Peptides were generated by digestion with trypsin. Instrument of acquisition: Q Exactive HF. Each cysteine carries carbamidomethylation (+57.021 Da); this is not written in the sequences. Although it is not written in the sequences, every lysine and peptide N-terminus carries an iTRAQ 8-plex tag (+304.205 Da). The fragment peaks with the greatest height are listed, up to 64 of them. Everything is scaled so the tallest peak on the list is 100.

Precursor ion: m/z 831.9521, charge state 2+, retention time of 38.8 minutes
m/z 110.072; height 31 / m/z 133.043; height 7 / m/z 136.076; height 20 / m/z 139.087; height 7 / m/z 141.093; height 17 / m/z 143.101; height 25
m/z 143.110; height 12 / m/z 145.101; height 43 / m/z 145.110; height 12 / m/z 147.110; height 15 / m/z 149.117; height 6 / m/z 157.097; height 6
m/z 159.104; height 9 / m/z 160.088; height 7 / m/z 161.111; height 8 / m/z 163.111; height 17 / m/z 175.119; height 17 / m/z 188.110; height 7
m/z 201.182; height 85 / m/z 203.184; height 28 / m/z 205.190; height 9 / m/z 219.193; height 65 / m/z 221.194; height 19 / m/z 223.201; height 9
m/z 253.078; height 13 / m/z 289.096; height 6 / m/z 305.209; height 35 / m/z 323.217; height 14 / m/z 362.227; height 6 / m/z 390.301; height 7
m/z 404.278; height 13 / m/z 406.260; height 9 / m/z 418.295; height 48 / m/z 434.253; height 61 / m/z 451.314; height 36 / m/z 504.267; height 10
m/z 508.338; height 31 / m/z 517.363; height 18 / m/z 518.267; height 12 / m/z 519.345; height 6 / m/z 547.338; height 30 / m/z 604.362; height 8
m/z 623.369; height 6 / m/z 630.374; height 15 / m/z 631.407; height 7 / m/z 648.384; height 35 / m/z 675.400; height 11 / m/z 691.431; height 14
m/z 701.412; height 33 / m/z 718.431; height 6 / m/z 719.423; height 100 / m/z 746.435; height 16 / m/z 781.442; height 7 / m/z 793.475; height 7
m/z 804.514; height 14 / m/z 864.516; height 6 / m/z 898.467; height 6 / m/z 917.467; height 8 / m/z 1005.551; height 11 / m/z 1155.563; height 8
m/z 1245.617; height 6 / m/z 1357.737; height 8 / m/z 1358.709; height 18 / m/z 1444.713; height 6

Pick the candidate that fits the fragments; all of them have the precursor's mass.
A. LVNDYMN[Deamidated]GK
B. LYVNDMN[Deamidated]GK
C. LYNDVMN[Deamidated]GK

Selected: A, LVNDYMN[Deamidated]GK. Count the b and y ions that match: 10 for A, 6 for B and 6 for C.

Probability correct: 0.98
Peak labels:
y1	451.314
y2	508.338
y3	623.369
y5	917.467
y8	1245.617
b1	418.295
b2	517.363
b3	631.407
b4	746.435
b7	1155.563
a1	390.301
Y immonium	136.076
cleaved tag	305.209